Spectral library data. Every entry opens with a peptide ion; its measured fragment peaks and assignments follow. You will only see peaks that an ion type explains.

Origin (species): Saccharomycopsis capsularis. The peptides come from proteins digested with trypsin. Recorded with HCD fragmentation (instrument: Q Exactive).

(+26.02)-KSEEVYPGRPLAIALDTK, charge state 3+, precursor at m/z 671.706
127.122 = 180 "a1"
129.102 = 660 "y1-H2O"
130.086 = 249 "y1-NH3"
136.075 = 414 "Imm-Y"
147.112 = 519 "y1"
155.117 = 586 "b1"
157.133 = 102 "internal LA-CO"
185.128 = 147 "internal LA"
201.122 = 66 "internal EV-CO"
217.081 = 88 "internal SE"
225.122 = 51 "b2-NH3"
229.117 = 88 "internal EV"
230.149 = 216 "y2-H2O"
248.160 = 999 "y2"
300.155 = 49 "b5^2"
346.122 = 65 "internal SEE"
363.187 = 129 "y3"
483.207 = 84 "b4-NH3"
500.231 = 85 "b4"
536.770 = 68 "b9^2"
582.270 = 98 "b5-NH3"
599.299 = 88 "b5"
626.371 = 73 "y12^2"
666.028 = 398 "precursor-NH3^3"
677.355 = 78 "b12^2"
677.856 = 79 "b12^2+i"
707.896 = 59 "y13^2"
708.395 = 63 "y13^2+i"
725.385 = 67 "b13-NH3^2"
725.887 = 70 "b13-NH3^2+i"
733.893 = 93 "b13^2"
745.331 = 55 "b6-NH3"
760.904 = 95 "b14-NH3^2"
762.377 = 119 "b6"
769.418 = 91 "b14^2"
769.913 = 106 "b14^2+i"
874.960 = 143 "b16-NH3^2"
875.464 = 187 "b16-NH3^2+i"
883.476 = 206 "b16^2"
929.985 = 92 "y17^2"
941.554 = 63 "y9"
Confidence in the match: probable, 90%